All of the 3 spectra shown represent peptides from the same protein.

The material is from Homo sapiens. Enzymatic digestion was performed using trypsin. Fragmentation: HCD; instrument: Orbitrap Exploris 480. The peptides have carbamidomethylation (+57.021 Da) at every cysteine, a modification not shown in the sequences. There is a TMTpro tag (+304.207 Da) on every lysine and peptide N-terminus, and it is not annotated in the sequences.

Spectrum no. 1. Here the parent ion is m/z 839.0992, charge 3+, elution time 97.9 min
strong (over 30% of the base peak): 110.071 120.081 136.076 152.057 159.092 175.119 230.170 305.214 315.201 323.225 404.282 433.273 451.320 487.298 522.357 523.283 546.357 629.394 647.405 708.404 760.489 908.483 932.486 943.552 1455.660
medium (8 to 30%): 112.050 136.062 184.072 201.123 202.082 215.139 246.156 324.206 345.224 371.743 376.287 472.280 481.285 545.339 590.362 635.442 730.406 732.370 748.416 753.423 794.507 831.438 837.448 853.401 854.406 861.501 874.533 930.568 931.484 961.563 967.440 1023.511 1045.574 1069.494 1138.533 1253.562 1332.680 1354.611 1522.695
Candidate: QLTINSVTTDDDAEYTVVAR
Est. probability: 99%
Peak assignments: y1 at 175.119, y2 at 246.156, y3 at 345.224, y5 at 545.339, y6 at 708.404, y7 at 837.448, y8 at 908.483, y9 at 1023.511, y10 at 1138.533, y11 at 1253.562, y12 at 1354.611, y13 at 1455.660, b1 at 433.273, b2 at 546.357, b3 at 647.405, b4 at 760.489, b5 at 874.533, b6 at 961.563, b3-H2O at 629.394, b6-H2O at 943.552, int NS-H2O at 184.072, int VT at 201.123, int NS at 202.082, int LT at 215.139, Imm-Y at 136.076, intact tag at 305.214

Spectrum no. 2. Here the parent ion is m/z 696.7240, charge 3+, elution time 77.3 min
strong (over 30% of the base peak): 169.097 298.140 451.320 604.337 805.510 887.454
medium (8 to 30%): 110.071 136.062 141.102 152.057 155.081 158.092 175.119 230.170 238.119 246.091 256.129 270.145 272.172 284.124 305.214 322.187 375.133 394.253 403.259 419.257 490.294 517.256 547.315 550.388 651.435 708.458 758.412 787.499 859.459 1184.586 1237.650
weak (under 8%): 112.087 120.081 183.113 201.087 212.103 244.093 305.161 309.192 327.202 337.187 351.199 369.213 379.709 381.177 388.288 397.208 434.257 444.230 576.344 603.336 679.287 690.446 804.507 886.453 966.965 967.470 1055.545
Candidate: NAGGPGEPAEVPGTVK
Est. probability: 99%
Peak assignments: y1 at 451.320, y2 at 550.388, y3 at 651.435, y4 at 708.458, y5 at 805.510, y5++ at 403.259, b1 at 419.257, b2 at 490.294, b3 at 547.315, b4 at 604.337, b6 at 758.412, b7 at 887.454, b9 at 1055.545, b10 at 1184.586, y4-H2O at 690.446, y5-H2O at 787.499, y5-H2O++ at 394.253, a4 at 576.344, a7 at 859.459, int PA-CO at 141.102, int GP at 155.081, int PA at 169.097, int AE at 201.087, int GGP at 212.103, int PGT-H2O at 238.119, int PGT at 256.129, int PGE at 284.124, int EPA at 298.140, int PGEP at 381.177, int PAEV at 397.208, intact tag at 305.214

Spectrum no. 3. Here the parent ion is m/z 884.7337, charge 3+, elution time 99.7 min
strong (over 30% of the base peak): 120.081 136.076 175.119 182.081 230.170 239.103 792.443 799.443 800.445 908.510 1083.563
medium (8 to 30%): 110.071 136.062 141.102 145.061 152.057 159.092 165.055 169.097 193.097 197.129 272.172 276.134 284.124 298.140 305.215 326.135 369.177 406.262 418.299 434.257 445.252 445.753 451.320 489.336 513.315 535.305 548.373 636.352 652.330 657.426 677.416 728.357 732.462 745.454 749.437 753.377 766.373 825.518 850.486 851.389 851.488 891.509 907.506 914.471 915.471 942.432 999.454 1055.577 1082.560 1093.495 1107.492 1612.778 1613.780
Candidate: ESMTLCWSRPESDGGSEISGY
Est. probability: 99%
Peak assignments: y1 at 182.081, y2 at 239.103, y3 at 326.135, b1 at 434.257, b3 at 652.330, b4 at 753.377, b9++ at 728.357, b13++ at 942.432, b15++ at 999.454, b17++ at 1107.492, a1 at 406.262, Imm-Y at 136.076, Imm-W at 159.092, intact tag at 305.215

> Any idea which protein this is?
Titin (TTN, Q8WZ42).